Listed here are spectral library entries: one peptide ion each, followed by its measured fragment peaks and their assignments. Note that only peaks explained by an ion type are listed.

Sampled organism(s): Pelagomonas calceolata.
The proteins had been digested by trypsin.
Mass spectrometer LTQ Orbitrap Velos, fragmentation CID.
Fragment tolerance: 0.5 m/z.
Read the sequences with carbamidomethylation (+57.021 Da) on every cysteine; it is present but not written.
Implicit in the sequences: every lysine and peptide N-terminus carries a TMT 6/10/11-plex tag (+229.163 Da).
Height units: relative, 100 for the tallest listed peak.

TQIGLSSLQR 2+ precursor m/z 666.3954
(303.13 : 18) = y2
(331.20 : 34) = b1
(416.26 : 15) = y3
(431.25 : 14) = a2
(459.27 : 71) = b2
(460.27 : 21) = b2 M+1
(544.37 : 25) = a3
(572.39 : 53) = b3
(590.36 : 28) = y5
(629.40 : 83) = b4
(630.37 : 24) = b4 M+1
(703.42 : 17) = y6
(742.49 : 44) = b5
(760.48 : 100) = y7
(761.44 : 54) = y7 M+1
(829.54 : 39) = b6
(873.53 : 45) = y8
(874.52 : 25) = y8 M+1
(898.57 : 36) = b7-H2O
(916.60 : 28) = b7
(917.60 : 19) = b7 M+1
(984.61 : 14) = y9-NH3
(1001.61 : 45) = y9
(1002.55 : 25) = y9 M+1
(1011.65 : 18) = b8-H2O
(1029.65 : 22) = b8
(1030.62 : 13) = b8 M+1
(1157.65 : 33) = b9
(1158.71 : 23) = b9 M+1
ID confidence: almost certain, 99%

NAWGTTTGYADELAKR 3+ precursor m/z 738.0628
(344.20 : 33) = b1
(358.75 : 25) = y4++
(387.27 : 15) = a2
(415.27 : 26) = b2
(423.38 : 100) = y5++
(515.46 : 8) = y2-NH3
(586.41 : 16) = y3-NH3
(587.38 : 7) = y3-NH3 M+1
(601.34 : 22) = b3
(603.46 : 10) = y3
(626.58 : 14) = y9++
(658.50 : 14) = b4
(677.30 : 25) = y10++
(699.52 : 15) = y4-NH3
(759.48 : 10) = b5
(806.71 : 52) = y13++
(842.40 : 9) = b6-H2O
(845.59 : 17) = y5
(846.49 : 9) = y5 M+1
(860.54 : 7) = b6
(899.96 : 72) = y14++
(935.28 : 29) = y15++
(960.68 : 10) = y6
(961.65 : 11) = b7
(1018.50 : 12) = b8
(1019.82 : 36) = b15++
(1251.82 : 9) = y9
(1367.79 : 15) = b11
(1368.88 : 12) = b11 M+1
ID confidence: almost certain, 99%

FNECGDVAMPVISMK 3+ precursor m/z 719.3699
(376.31 : 35) = y1
(377.18 : 6) = y1 M+1
(452.49 : 52) = y6++
(489.40 : 2) = y2-H2O
(507.39 : 37) = y2
(508.57 : 6) = y2 M+1
(526.41 : 46) = b7++
(561.95 : 100) = b8++
(576.35 : 4) = y3-H2O
(594.44 : 49) = y3
(595.58 : 10) = y3 M+1
(620.36 : 2) = b3
(627.57 : 23) = b9++
(725.67 : 11) = b11++
(782.20 : 39) = b12++
(806.56 : 3) = y5
(807.68 : 2) = y5 M+1
(816.65 : 20) = b13-H2O++
(825.76 : 33) = b13++
(882.25 : 24) = b14-H2O++ or y14-NH3++
(885.67 : 3) = y6-H2O
(903.67 : 66) = y6
(904.64 : 18) = y6 M+1
(952.50 : 14) = b6
(953.44 : 4) = b6 M+1
(1034.74 : 4) = y7
(1051.61 : 4) = b7
(1105.82 : 3) = y8
(1122.64 : 19) = b8
(1123.65 : 8) = b8 M+1
(1253.68 : 71) = b9
(1254.64 : 29) = b9 M+1
ID confidence: almost certain, 99%

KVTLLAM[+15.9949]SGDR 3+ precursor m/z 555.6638
(175.02 : 16) = y1
(294.10 : 11) = b1++
(343.70 : 20) = b2++
(394.30 : 41) = b3++
(434.19 : 10) = y4
(450.96 : 73) = b4++
(507.58 : 100) = b5++
(587.37 : 4) = b1
(616.68 : 11) = b7++
(652.25 : 6) = y6
(686.67 : 15) = b2
(746.32 : 44) = b10++
(765.33 : 4) = y7
ID confidence: almost certain, 99%

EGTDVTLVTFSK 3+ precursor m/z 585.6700
(376.26 : 39) = y1
(377.20 : 4) = y1 M+1
(405.87 : 2) = y5++
(407.73 : 8) = b6-H2O++
(416.82 : 3) = b6++
(462.28 : 3) = y6++
(463.29 : 59) = y2
(473.25 : 15) = b7++
(522.90 : 51) = b8++
(610.36 : 23) = y3
(611.56 : 4) = y3 M+1
(637.99 : 100) = b10-H2O++
(646.97 : 21) = b10++
(690.55 : 76) = b11++
(693.35 : 3) = y4-H2O
(694.36 : 1) = y4-H2O M+1
(711.43 : 20) = y4
(712.43 : 5) = y4 M+1
(731.36 : 4) = b5
(732.38 : 1) = b5 M+1
(810.50 : 3) = y5
(811.66 : 1) = y5 M+1
(814.40 : 6) = b6-H2O
(815.33 : 2) = b6-H2O M+1
(832.43 : 9) = b6
(833.44 : 2) = b6 M+1
(945.51 : 12) = b7
(946.51 : 3) = b7 M+1
(1044.64 : 4) = b8
ID confidence: almost certain, 99%

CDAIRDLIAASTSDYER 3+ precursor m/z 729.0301
(467.18 : 66) = y3
(468.21 : 15) = y3 M+1
(481.15 : 47) = b6++
(505.22 : 61) = b2
(506.30 : 14) = b2 M+1
(537.37 : 12) = b7++ or y14+++
(576.23 : 17) = b3
(593.98 : 38) = b8++
(629.76 : 31) = b9++
(665.30 : 48) = b10++
(699.40 : 13) = b11-H2O++
(770.44 : 10) = y6
(841.35 : 100) = y15++
(857.33 : 22) = y7
(859.71 : 40) = b14++
(928.28 : 19) = y8
(943.45 : 14) = b6-NH3
(999.41 : 29) = y9
(1000.38 : 14) = y9 M+1
(1006.33 : 34) = b16++
(1056.56 : 10) = b7-NH3
(1225.58 : 10) = y11
ID confidence: almost certain, 99%